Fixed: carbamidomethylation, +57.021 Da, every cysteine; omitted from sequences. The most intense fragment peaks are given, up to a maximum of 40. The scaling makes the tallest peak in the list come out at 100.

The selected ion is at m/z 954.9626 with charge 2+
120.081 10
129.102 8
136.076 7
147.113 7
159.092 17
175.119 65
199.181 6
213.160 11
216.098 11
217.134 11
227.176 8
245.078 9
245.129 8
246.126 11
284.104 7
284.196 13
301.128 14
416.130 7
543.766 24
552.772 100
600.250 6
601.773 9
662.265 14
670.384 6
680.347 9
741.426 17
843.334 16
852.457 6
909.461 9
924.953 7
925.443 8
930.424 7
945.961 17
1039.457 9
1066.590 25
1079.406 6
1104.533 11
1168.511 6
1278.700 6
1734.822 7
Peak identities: y(1) +R (175.119), y(6) (670.384), y(7) +A (741.426), y(10) +PVE (1066.590), b(2) +VL (213.160), b(3) +A (284.196), b(7) (843.334), b(9) +PV (1039.457), b(10) +E (1168.511), b(16) (1734.822), y(8)-H2O (852.457), y(11)-NH3(2+) (601.773), parent-H2O(2+) (945.961), Imm-F (120.081)
Candidates, best first:
* VLAVFCDPVEAPVVAER and a calcium ion in place of two protons (+37.947 Da), position not fixed by the fragments: low
Precursor neutral mass: 1907.911 Da

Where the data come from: The specimen is from Salmo salar. Sample conditions: material: blood serum. Enzyme used for proteolysis: trypsin. Acquisition details: instrument Q Exactive, fragmentation HCD.